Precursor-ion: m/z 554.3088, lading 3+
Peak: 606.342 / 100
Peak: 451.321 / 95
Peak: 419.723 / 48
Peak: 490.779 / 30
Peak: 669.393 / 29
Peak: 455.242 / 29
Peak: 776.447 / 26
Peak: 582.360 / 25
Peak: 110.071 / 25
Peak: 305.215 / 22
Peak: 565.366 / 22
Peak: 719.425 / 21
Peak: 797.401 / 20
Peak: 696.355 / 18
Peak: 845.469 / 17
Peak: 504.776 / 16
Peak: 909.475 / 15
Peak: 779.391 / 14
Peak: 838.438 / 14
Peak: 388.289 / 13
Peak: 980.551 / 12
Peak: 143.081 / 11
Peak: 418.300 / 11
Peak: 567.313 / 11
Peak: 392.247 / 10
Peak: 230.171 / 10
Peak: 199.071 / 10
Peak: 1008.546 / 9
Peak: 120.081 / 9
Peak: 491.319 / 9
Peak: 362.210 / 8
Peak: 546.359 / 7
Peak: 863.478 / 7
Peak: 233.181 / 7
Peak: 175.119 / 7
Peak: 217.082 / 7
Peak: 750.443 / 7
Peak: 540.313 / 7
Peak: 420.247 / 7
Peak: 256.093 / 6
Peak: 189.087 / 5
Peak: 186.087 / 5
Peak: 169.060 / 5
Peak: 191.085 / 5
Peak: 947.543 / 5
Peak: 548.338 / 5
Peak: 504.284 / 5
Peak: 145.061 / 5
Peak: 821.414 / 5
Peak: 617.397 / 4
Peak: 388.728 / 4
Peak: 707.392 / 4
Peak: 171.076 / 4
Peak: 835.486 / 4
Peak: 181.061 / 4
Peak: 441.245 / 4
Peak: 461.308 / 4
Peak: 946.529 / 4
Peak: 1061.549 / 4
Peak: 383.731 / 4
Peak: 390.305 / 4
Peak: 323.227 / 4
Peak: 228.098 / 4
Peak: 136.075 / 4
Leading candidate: [+304.2071]-SVDLGSESMK[+304.2071]
Confidence: 99%
Other contenders: nothing close
Formula: C58[13C]14H123N13[15N]4O24S; Theoretical neutral mass: 1659.8999 Da; Matched intensity: 42%; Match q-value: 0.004; Protein's organism: Homo sapiens; Precursor neutral mass: 1659.905 Da; Specificity: one end was not made by the enzyme
Matched peaks: 305.215 = tag ion | 392.247 = b1 | 451.321 = y1 | 491.319 = b2 | 582.360 = y2 | 606.342 = b3 | 669.393 = y3 | 719.425 = b4 | 776.447 = b5 | 835.486 = a6 | 845.469 = b6-18 | 863.478 = b6 | 1061.549 = b8-18

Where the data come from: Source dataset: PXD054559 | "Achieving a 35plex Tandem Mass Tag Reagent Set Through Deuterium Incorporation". Taxon: Homo sapiens. Sample conditions: material: cells. The enzyme used for digestion was trypsin. Note that fragmentation was by HCD.